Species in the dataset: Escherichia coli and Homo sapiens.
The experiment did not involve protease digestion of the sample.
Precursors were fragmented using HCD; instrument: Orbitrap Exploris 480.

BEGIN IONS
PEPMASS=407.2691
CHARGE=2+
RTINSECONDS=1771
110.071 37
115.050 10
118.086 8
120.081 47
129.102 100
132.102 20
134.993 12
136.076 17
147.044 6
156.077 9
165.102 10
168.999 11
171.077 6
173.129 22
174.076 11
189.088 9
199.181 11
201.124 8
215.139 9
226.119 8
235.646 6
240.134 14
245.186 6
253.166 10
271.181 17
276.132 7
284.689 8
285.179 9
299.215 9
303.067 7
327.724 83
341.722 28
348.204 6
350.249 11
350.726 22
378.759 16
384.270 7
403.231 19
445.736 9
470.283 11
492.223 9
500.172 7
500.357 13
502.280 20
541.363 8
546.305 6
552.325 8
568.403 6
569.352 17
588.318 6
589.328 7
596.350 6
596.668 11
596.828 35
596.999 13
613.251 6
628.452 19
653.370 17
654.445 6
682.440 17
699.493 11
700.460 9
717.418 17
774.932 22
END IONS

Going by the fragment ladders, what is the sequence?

Given a precursor m/z of 407.2691 and a charge of 2+, the neutral mass equals 812.524 Da.

y series, read from the C-terminus, beginning at water plus a proton (19.018):
y1 132.102: +113.084 = L/I
y2 245.186: +113.084 = L/I
y4 500.357: +255.171 = a gap (could be R + V, in either order)
y5 628.452: +128.095 = K
y6 699.493: +71.041 = A
Beyond the last y ion, up to the whole peptide (MH+): 114.04 = a mass that would fit N, or G + G

In the b series, reading runs from the N-terminus and begins at a proton (1.007):
b(n) 115.050: +114.043 = a mass that would fit N, or G + G
b(n) 470.283: +355.233 = a gap, not read here
b(n) 569.352: +99.069 = V
b(n) 682.440: +113.088 = L/I
From the last b ion to the whole peptide (MH+ - H2O): 113.08 = L/I

Across the two ladders, b 470.283 to the complement of y 500.357: 156.10 = R

That gives [114.043 Da]AKRVLL; these steps do not settle the rest. Mass does not tell L from I, so L stands for either.

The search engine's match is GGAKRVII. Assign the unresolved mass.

114.043 Da is GG, whose residues add up to 114.043.
Total: 812.523 Da calculated, 812.524 Da from the precursor.

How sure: 0.99
Explained peaks: b2 at 115.050, y1 at 132.102, b5++ at 235.646, y2 at 245.186, b6++ at 285.179, b7++ at 341.722, y6++ at 350.249, y7++ at 378.759, internal KRV at 384.270, b5 at 470.283, y4 at 500.357, b6-NH3 at 552.325, b6 at 569.352, y5 at 628.452, a7 at 654.445, b7 at 682.440, y6 at 699.493